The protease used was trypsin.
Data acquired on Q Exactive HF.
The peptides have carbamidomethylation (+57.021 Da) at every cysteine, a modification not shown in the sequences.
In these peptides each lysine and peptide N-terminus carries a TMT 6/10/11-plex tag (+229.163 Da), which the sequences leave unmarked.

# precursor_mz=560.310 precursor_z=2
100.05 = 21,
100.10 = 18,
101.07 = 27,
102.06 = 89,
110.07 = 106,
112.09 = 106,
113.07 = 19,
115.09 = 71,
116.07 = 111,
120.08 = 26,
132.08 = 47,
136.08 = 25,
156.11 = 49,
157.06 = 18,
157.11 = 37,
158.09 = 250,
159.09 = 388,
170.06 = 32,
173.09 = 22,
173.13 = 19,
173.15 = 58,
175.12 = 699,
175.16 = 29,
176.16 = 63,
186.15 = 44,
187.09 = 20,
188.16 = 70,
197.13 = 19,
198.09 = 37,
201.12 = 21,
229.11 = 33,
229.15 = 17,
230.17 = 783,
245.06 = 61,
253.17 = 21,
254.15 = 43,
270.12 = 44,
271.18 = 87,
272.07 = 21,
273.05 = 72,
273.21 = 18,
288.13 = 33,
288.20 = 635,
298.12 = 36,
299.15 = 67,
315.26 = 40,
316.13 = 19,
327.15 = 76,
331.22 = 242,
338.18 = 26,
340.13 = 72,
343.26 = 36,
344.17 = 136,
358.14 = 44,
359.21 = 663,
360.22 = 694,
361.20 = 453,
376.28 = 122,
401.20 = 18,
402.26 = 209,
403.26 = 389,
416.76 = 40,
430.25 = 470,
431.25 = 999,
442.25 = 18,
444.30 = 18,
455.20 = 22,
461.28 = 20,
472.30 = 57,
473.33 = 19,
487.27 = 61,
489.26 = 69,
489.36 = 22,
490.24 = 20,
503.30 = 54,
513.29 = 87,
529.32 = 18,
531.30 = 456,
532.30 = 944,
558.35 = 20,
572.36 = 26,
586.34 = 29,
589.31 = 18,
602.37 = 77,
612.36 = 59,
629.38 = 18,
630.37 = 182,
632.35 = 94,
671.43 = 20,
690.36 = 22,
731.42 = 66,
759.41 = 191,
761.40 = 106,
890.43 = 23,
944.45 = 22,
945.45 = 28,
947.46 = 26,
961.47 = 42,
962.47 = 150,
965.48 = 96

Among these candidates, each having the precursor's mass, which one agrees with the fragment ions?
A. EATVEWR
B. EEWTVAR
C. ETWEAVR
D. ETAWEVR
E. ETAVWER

Final answer: A, EATVEWR. Matching the b and y ions to the spectrum gives 11 for A, 4 for B, 3 for C, 5 for D and 7 for E.

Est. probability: 90%
Peak annotations:
| m/z | ion |
|---|---|
| 175.12 | y(1)+ |
| 361.20 | y(2)+ |
| 490.24 | y(3)+ |
| 589.31 | y(4)+ |
| 690.36 | y(5)+ |
| 761.40 | y(6)+ |
| 359.21 | b(1)+ |
| 430.25 | b(2)+ |
| 531.30 | b(3)+ |
| 630.37 | b(4)+ |
| 759.41 | b(5)+ |
| 157.11 | y(1)-H2O+ |
| 158.09 | y(1)-NH3+ |
| 344.17 | y(2)-NH3+ |
| 513.29 | b(3)-H2O+ |
| 612.36 | b(4)-H2O+ |
| 331.22 | a(1)+ |
| 402.26 | a(2)+ |
| 503.30 | a(3)+ |
| 602.37 | a(4)+ |
| 731.42 | a(5)+ |
| 401.20 | int ATVE |
| 102.06 | imm E |
| 112.09 | imm R-NH3 |
| 159.09 | imm W |
| 230.17 | tag ion |